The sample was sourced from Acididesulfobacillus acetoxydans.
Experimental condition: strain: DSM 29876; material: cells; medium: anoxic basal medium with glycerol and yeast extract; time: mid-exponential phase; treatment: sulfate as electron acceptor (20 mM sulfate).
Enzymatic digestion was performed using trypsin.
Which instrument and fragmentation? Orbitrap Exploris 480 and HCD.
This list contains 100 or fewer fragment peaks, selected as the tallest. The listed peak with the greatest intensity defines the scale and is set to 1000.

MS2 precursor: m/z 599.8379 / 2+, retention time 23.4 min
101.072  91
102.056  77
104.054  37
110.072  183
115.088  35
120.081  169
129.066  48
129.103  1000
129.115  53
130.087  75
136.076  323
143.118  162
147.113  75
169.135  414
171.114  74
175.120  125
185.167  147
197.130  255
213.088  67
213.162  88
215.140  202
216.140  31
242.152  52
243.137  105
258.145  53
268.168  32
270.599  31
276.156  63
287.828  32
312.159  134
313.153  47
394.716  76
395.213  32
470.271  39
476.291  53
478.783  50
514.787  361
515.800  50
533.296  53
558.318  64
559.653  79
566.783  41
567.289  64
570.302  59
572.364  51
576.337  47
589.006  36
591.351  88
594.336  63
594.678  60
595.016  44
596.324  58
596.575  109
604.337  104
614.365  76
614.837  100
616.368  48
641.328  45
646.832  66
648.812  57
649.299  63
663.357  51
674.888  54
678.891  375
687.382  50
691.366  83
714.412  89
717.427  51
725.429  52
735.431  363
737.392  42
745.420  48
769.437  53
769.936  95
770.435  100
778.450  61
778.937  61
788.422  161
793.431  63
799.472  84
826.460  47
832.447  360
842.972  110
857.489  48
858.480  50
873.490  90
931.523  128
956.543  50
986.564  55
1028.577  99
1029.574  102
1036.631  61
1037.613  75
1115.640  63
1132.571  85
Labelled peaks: 147.113 -> y(1); 276.156 -> y(2); 533.296 -> y(5); 604.337 -> y(6); 717.427 -> y(7); 832.447 -> y(8); 931.523 -> y(9); 1028.577 -> y(10); 514.787 -> y(10)^2; 171.114 -> b(2); 268.168 -> b(3); 129.103 -> y(1)-H2O; 130.087 -> y(1)-NH3; 258.145 -> y(2)-H2O; 143.118 -> a(2); 102.056 -> imm(E); 1029.574 -> y(10) M+1
Matches:
  AVPVDLASGIEK - 0.99
PTMs: none | Formula: C53H91N13O18 | Theoretical neutral mass: 1197.6605 Da | Precursor error: +0.6 ppm | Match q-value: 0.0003 | Protein match: 2Fe-2S ferredoxin-type iron-sulfur binding domain protein (DEACI_0771, A0A8S0XXD4) | Neutral mass: 1197.661 Da